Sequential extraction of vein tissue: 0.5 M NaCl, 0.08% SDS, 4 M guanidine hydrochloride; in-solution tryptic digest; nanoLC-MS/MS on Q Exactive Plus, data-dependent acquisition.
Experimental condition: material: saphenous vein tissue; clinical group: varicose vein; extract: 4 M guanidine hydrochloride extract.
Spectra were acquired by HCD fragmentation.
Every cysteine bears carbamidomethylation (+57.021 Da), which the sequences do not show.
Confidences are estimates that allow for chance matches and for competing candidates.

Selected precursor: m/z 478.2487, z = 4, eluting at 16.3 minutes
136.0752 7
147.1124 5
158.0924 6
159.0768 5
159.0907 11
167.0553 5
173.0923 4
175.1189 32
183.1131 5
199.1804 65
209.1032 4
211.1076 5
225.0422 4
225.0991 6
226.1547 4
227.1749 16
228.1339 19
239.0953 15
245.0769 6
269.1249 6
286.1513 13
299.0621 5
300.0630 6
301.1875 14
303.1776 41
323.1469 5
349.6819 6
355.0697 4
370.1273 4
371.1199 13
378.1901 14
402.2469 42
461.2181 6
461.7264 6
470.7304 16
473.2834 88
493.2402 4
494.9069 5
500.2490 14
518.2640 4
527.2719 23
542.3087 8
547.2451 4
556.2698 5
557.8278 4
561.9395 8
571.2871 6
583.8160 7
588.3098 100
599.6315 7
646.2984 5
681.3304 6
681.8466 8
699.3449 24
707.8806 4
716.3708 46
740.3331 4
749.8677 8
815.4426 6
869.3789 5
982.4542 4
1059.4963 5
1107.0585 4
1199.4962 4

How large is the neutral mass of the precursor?
It is 1908.966 Da, since (m/z − 1.00728) × 4 gives that value.

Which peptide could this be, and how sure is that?
LLNAHSSKDEVQN[Deamidated]AVQR, probability 99%

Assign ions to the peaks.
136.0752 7 unknown
147.1124 5 unknown
158.0924 6 y1-NH3
159.0768 5 unknown
159.0907 11 unknown
167.0553 5 unknown
173.0923 4 unknown
175.1189 32 y1
183.1131 5 unknown
199.1804 65 a2
209.1032 4 internal AH
211.1076 5 unknown
225.0422 4 unknown
225.0991 6 internal HS
226.1547 4 unknown
227.1749 16 b2
228.1339 19 internal LN
239.0953 15 unknown
245.0769 6 internal DE
269.1249 6 unknown
286.1513 13 y2-NH3
299.0621 5 unknown
300.0630 6 unknown
301.1875 14 unknown
303.1776 41 y2
323.1469 5 internal NAH
349.6819 6 unknown
355.0697 4 unknown
370.1273 4 unknown
371.1199 13 unknown
378.1901 14 unknown
402.2469 42 y3
461.2181 6 unknown
461.7264 6 unknown
470.7304 16 unknown
473.2834 88 y4
493.2402 4 unknown
494.9069 5 unknown
500.2490 14 y13^3+
518.2640 4 unknown
527.2719 23 unknown
542.3087 8 unknown
547.2451 4 unknown
556.2698 5 unknown
557.8278 4 unknown
561.9395 8 y15^3+
571.2871 6 y5-NH3
583.8160 7 unknown
588.3098 100 y5
599.6315 7 y16^3+
646.2984 5 unknown
681.3304 6 y12^2+
681.8466 8 unknown
699.3449 24 y6-NH3
707.8806 4 unknown
716.3708 46 y6
740.3331 4 unknown
749.8677 8 y13^2+
815.4426 6 y7
869.3789 5 unknown
982.4542 4 unknown
1059.4963 5 y9
1107.0585 4 unknown
1199.4962 4 unknown

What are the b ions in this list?
b2.

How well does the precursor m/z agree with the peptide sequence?
Error +0.2 ppm vs. calculated m/z 478.2486.

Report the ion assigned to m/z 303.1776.
The peak at m/z 303.1776 is the ion y2, which here means the last 2 residues (QR), charge 1+.